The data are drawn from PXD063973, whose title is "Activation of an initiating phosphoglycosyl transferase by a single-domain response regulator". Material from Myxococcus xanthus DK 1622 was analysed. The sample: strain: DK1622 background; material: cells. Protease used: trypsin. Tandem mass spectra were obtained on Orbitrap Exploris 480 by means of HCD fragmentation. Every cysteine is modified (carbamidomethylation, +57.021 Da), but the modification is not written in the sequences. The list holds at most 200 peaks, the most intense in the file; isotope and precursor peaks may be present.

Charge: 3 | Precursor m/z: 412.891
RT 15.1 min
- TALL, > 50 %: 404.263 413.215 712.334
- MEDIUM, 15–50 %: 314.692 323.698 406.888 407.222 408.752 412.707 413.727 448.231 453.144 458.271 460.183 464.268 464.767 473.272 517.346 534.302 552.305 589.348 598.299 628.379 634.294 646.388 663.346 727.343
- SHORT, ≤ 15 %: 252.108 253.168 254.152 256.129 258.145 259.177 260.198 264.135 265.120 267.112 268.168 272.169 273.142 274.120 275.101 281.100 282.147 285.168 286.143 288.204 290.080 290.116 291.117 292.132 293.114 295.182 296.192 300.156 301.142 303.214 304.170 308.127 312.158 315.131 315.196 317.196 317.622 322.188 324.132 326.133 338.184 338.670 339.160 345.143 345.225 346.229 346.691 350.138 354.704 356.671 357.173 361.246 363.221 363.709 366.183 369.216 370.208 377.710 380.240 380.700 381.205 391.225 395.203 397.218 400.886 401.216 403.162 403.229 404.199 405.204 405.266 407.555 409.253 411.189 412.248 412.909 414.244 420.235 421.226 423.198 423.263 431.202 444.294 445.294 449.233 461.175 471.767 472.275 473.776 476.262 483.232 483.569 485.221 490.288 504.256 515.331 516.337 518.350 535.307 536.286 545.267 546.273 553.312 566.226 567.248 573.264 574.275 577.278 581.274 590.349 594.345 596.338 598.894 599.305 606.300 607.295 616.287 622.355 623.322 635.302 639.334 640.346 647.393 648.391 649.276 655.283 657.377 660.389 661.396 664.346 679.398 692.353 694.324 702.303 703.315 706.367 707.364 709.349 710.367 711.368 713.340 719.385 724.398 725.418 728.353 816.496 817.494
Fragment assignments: y4 2+ 259.177; a2 264.135; b2-H2O 274.120; b2-NH3 275.101; int. EGI-H2O 282.147; b2 292.132; int. EGI 300.156; y2 303.214; y5-H2O 2+ 314.692; y5-H2O 2+ M+1 315.196; y5 2+ 323.698; y9 3+ 370.208; y6 2+ 380.240; b3-H2O 403.162; y3 404.263; y3 M+1 405.266; precursor-H2O 3+ 406.888; precursor-H2O 3+ M+1 407.222; precursor-H2O 3+ M+2 407.555; y7 2+ 408.752; y7 2+ M+1 409.253; b4-H2O 460.183; y8-H2O 2+ 464.268; y8-H2O 2+ M+1 464.767; int. EITK 472.275; y8 2+ 473.272; y8 2+ M+1 473.776; y4 517.346; y4 M+1 518.350; b5-H2O 573.264; y5-H2O 628.379; y5 646.388; y5 M+1 647.393; y5 M+2 648.391; b6-H2O 702.303; y7 816.496; y7 M+1 817.494
Best match: QYEGIEITKR
Reliability: 0.99
Also possible: n/a
Modifications: none
Cleavages seen: 8 of 9
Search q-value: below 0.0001
Organism: Myxococcus xanthus
Order not shown by the fragments: K9-R10